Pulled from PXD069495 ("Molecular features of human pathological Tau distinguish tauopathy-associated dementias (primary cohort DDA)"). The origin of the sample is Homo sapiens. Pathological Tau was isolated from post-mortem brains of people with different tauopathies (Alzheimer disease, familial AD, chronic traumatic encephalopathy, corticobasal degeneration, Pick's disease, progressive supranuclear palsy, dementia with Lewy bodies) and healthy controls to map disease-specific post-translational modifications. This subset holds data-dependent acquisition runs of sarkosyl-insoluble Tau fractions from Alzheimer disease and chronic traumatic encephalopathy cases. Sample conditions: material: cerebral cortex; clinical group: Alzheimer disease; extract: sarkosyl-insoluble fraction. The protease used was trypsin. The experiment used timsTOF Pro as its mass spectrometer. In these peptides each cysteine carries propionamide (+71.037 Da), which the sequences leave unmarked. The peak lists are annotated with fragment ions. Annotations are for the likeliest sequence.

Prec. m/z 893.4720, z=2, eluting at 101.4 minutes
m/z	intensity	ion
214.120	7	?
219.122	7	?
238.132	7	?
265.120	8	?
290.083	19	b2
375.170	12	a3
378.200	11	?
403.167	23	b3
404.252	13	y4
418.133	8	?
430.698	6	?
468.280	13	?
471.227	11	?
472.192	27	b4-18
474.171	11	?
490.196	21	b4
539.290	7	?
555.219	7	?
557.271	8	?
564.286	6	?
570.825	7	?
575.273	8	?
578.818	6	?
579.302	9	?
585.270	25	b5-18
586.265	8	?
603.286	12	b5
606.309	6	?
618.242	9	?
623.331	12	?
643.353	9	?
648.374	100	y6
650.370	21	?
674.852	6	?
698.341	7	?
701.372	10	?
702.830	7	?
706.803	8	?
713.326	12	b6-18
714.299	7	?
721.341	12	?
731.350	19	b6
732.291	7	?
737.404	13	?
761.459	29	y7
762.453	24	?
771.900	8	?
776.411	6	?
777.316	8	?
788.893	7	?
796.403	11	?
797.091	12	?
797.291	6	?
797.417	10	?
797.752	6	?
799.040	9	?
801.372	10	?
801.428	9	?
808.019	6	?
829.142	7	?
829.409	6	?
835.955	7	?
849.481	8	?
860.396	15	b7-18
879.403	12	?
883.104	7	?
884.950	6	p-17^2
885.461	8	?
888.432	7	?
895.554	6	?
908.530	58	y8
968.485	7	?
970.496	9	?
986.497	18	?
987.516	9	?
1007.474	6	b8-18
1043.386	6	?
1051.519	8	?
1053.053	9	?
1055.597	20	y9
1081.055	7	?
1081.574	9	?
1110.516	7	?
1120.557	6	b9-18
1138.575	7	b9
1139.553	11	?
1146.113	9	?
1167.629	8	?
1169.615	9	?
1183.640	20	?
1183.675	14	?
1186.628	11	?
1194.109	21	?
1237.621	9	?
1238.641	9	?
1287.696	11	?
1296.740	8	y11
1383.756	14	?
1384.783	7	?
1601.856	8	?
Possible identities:
#1 CDISLQFFLPFSLGK (99%)
PTMs: only the fixed ones
Formula: C85H128N18O22S
Theoretical neutral mass: 1784.9171 Da
Share of listed intensity explained: 37%
Cleavages seen: 9 of 14
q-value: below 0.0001
Protein: X-ray repair cross-complementing protein 5 (XRCC5, P13010)
Location: 157-171
Residues whose order the peaks leave open: C1-D2, P10-F11, S12-K15